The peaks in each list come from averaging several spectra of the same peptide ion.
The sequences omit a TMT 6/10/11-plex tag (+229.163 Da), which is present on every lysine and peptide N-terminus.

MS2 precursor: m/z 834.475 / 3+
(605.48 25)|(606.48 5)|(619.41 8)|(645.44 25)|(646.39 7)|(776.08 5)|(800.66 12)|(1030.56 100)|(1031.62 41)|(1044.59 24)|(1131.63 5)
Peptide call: DGEIPIPYKPDVDVEK
ID confidence: low, 60%
Competing matches: none close
Fragment matches:
ion	m/z
y(7)	1030.56
y(5)-H2O	800.66
y(7)+i	1031.62

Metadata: The biological material was derived from Zea mays. Fragment ions were generated by CID. Low-resolution MS/MS; allow 0.5 m/z on fragment masses.